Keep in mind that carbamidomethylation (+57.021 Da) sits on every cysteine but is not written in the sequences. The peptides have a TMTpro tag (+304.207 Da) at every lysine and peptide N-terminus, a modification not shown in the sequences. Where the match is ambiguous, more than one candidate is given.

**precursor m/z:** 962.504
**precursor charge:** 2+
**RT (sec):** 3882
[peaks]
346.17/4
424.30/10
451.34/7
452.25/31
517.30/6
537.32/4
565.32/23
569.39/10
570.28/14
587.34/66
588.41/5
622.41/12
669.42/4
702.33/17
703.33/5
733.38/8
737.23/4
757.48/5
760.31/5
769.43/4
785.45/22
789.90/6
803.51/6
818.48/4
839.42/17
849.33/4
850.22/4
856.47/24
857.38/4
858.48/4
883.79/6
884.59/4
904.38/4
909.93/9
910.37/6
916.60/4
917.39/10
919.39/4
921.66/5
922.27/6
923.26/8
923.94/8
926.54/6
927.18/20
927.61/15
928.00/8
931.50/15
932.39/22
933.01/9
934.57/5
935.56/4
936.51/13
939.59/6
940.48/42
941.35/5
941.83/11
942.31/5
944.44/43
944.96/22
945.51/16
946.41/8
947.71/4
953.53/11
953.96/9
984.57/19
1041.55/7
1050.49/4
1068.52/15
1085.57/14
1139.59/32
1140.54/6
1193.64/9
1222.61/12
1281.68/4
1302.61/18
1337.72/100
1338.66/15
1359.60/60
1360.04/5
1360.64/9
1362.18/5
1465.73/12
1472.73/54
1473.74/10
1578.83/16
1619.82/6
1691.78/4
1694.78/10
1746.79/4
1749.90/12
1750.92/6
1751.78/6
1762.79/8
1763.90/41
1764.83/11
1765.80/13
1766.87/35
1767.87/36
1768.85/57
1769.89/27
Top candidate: FLGYAQTHDQIGNR
Assignment confidence: very high, 99%
Formula: C79[13C]7H131N23[15N]2O25; Theoretical neutral mass: 1922.9923 Da; Backbone bonds with an ion: 12 of 13; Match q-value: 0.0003; Precursor neutral mass: 1922.993 Da
Annotation: 346.17 [y3]; 424.30 [a1]; 452.25 [b1]; 537.32 [a2]; 565.32 [b2]; 569.39 [y5-H2O]; 570.28 [y5-NH3 or y10^2]; 587.34 [y5]; 588.41 [y5 13C]; 622.41 [b3]; 702.33 [y6]; 703.33 [y6 13C]; 757.48 [a4]; 785.45 [b4]; 839.42 [y7]; 856.47 [b5]; 857.38 [b5 13C]; 940.48 [y8]; 941.35 [y8 13C]; 953.53 [prec-H2O^2]; 984.57 [b6]; 1050.49 [y9-H2O]; 1068.52 [y9]; 1085.57 [b7]; 1139.59 [y10]; 1140.54 [y10 13C]; 1222.61 [b8]; 1302.61 [y11]; 1337.72 [b9]; 1338.66 [b9 13C]; 1359.60 [y12]; 1465.73 [b10]; 1472.73 [y13]; 1473.74 [y13 13C]; 1578.83 [b11]; 1749.90 [b13]; 1750.92 [b13 13C]

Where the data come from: The origin of the sample is Streptomyces formicae. Conditions of this sample: material: whole-cell biomass; medium: SFM agar; time: 5 days growth. Proteins were subjected to digestion with trypsin. Note that the data were acquired on Orbitrap Eclipse with CID fragmentation. Fragment tolerance: 0.5 m/z.